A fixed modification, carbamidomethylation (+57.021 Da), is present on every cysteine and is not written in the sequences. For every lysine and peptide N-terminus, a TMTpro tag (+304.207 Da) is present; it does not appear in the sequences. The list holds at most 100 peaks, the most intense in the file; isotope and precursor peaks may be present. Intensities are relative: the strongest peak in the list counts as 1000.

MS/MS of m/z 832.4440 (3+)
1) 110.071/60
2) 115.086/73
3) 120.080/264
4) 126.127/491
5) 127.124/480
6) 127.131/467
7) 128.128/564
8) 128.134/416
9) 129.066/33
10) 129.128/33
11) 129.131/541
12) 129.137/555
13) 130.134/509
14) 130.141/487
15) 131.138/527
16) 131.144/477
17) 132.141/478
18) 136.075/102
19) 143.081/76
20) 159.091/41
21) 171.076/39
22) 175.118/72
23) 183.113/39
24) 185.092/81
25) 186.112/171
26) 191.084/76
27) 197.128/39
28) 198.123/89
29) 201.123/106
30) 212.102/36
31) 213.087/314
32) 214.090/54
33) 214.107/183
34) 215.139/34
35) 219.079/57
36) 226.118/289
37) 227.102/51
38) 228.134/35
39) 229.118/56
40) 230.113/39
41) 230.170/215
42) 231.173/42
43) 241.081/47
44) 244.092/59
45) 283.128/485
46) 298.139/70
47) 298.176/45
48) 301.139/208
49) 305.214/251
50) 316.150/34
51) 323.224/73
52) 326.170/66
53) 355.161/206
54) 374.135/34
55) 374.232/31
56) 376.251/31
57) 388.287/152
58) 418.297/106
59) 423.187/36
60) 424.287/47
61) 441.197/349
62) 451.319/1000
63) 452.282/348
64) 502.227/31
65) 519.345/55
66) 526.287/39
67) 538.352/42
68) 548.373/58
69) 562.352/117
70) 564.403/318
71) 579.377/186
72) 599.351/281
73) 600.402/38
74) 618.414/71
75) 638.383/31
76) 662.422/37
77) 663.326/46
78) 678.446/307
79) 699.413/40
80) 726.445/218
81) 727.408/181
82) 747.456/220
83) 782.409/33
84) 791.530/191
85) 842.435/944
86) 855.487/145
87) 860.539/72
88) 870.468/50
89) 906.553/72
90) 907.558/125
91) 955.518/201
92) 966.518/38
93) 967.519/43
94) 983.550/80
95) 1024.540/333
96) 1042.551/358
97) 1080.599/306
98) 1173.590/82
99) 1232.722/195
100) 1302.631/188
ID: FFQDISMEIPQEFQK [high]
Molecular formula: C103[13C]14H177N21[15N]4O32S | Calculated mass: 2494.3063 Da | Mass error: +1.5 ppm | Matched intensity: 70% | Cleavages seen: 14 of 14 | Precursor neutral mass: 2494.310 Da | Peptide ends: one end was not made by the enzyme | Order not shown by the fragments: none
Annotation: y1 (451.32); y2 (579.38); y3 (726.45); y4 (855.49); y5 (983.55); y6 (1080.60); b1 (452.28); b2 (599.35); b3 (727.41); b4 (842.44); b5 (955.52); b6 (1042.55); b7 (1173.59); b8 (1302.63); y2-NH3 (562.35); y5-NH3 (966.52); b6-H2O (1024.54); a1 (424.29); a3 (699.41); IS-H2O internal (183.11); SM-CO internal (191.08); PQ-CO internal (198.12); IS internal (201.12); SM internal (219.08); PQ internal (226.12); DI internal (229.12); QD internal (244.09); DIS-H2O internal (298.14); DIS internal (316.15); PQE internal (355.16); PQEF internal (502.23); imm(F) (120.08); whole tag (305.21); tag reporter (126.13); tag reporter (127.12); tag reporter (127.13); tag reporter (128.13); tag reporter (128.13); tag reporter (129.13); tag reporter (129.13); tag reporter (129.14); tag reporter (130.13); tag reporter (130.14); tag reporter (131.14); tag reporter (131.14); tag reporter (132.14); y5-NH3 M+1 (967.52)

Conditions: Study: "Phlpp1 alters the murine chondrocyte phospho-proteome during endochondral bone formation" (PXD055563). The specimen is from Mus musculus. The sample: material: chondrocytes; extract: total protein (unenriched); fraction: 10. Digestion was done with trypsin. Mass spectrometer: Orbitrap Fusion Lumos.